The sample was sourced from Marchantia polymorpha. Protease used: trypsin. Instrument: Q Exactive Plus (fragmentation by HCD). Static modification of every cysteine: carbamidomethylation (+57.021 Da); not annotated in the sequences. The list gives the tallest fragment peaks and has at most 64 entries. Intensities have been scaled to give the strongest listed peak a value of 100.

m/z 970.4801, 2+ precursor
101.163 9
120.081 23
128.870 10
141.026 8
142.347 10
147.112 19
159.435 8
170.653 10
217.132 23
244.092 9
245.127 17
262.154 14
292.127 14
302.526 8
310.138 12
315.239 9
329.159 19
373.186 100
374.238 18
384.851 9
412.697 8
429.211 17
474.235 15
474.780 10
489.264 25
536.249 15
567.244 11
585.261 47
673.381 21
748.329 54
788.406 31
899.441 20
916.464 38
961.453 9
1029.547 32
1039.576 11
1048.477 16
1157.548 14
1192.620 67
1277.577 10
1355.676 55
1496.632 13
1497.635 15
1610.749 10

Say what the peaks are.
147.112: y1, 374.238: y3, 489.264: y4, 673.381: y6, 788.406: y7, 916.464: y8, 1029.547: y9, 1192.620: y10, 1355.676: y11, 310.138: b3, 585.261: b5, 748.329: b6, 899.441: y8-NH3, 292.127: b3-H2O, 567.244: b5-H2O, 961.453: precursor-H2O²⁺, 217.132: internal PF-CO, 244.092: internal QD, 245.127: internal PF, 373.186: internal PFQ, 474.235: internal TPFQ, 536.249: internal PFQY, 120.081: F immonium

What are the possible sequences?
#1 (pyro)-QTPFQYYLQDALDQVK (99%)

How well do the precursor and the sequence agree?
Expected m/z 970.4754; deviation +4.8 ppm.

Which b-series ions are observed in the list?
b3, b5 and b6.

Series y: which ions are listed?
y1, y3, y4, y6, y7, y8, y9, y10 and y11.

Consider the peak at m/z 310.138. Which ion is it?
That peak, m/z 310.138, is b3: the first 3 residues (QTP), charge 1+.